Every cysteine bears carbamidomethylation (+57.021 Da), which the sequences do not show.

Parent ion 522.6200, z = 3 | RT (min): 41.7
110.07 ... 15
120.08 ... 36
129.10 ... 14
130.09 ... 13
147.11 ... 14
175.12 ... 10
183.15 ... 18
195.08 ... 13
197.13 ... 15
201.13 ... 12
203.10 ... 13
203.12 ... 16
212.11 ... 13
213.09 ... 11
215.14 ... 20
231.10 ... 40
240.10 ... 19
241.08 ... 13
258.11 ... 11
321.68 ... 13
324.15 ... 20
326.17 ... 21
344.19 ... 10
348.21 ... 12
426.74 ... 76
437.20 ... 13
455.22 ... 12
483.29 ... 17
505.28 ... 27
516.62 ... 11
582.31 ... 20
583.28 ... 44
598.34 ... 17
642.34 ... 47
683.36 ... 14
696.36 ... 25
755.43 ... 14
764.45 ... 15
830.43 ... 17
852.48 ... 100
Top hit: QELTEIPIHWTAK (near certain)
Modifications: none | Chemical formula: C72H112N18O21 | Monoisotopic mass: 1564.8249 Da | Precursor mass error: +8.4 ppm | Cleavages seen: 8 of 12 | Neutral mass: 1564.838 Da | Order not shown by the fragments: Q1-E2, T4-E5, W10-A12
Marked peaks: 110.07 [imm H] | 129.10 [y1-H2O] | 130.09 [y1-NH3] | 147.11 [y1] | 197.13 [internal LT-H2O] | 201.13 [y2-NH3] | 203.10 [internal TE-CO] | 213.09 [internal TE-H2O] | 215.14 [internal LT] | 231.10 [internal TE] | 240.10 [b2-H2O] | 241.08 [b2-NH3] | 258.11 [b2] | 321.68 [y5++] | 324.15 [internal HW] | 326.17 [internal ELT-H2O] | 344.19 [internal ELT] | 348.21 [internal PIH] | 426.74 [y7++] | 455.22 [b4-NH3] | 483.29 [y8++] | 505.28 [y4] | 516.62 [prec-H2O+++] | 583.28 [b5-H2O] | 598.34 [y10++] | 642.34 [y5] | 696.36 [b6-H2O] | 755.43 [y6] | 852.48 [y7]

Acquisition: Material from Homo sapiens was analysed. Tandem mass spectra were obtained by HCD.